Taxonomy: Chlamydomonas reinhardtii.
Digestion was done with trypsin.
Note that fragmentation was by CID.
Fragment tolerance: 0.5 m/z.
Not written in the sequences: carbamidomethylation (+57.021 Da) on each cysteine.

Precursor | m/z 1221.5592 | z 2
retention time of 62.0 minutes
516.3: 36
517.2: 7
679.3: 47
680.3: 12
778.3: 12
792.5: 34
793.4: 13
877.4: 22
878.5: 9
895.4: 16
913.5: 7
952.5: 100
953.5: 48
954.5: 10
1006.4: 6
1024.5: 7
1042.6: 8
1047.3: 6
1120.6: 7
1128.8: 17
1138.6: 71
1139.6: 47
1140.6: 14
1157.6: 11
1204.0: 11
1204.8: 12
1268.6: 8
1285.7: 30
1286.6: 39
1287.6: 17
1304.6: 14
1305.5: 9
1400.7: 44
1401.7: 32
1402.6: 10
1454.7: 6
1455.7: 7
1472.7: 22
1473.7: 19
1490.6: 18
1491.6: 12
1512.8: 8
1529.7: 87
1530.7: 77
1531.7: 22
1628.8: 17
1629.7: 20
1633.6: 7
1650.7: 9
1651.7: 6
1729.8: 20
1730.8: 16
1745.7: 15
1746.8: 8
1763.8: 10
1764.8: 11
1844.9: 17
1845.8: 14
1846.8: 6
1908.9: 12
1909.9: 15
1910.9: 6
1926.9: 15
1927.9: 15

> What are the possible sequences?
SVYTFDTVEDFWCLYNNIR
Chance of being right: 99%

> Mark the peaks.
  516.3 y4
  679.3 y5
  792.5 y6
  952.5 y7
  1138.6 y8
  1285.7 y9
  1400.7 y10
  1529.7 y11
  1628.8 y12
  1729.8 y13
  1844.9 y14
  1047.3 y16²⁺
  1128.8 y17²⁺
  913.5 b8
  1042.6 b9
  1157.6 b10
  1304.6 b11
  1490.6 b12
  1650.7 b13
  1763.8 b14
  1926.9 b15
  1120.6 y8-H2O
  1268.6 y9-NH3
  1512.8 y11-NH3
  895.4 b8-H2O
  1024.5 b9-H2O
  1286.6 b11-H2O
  1472.7 b12-H2O
  1633.6 b13-NH3
  1745.7 b14-H2O
  1908.9 b15-H2O
  517.2 y4 M+1
  680.3 y5 M+1
  793.4 y6 M+1
  953.5 y7 M+1
  1139.6 y8 M+1
  1287.6 b11-H2O M+1
  1305.5 b11 M+1
  1401.7 y10 M+1
  1473.7 b12-H2O M+1
  1491.6 b12 M+1
  1530.7 y11 M+1
  1629.7 y12 M+1
  1651.7 b13 M+1
  1730.8 y13 M+1
  1746.8 b14-H2O M+1
  1764.8 b14 M+1
  1845.8 y14 M+1
  1927.9 b15 M+1

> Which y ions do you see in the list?
y4, y5, y6, y7, y8, y9, y10, y11, y12, y13, y14, y16 and y17.

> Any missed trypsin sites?
It has none.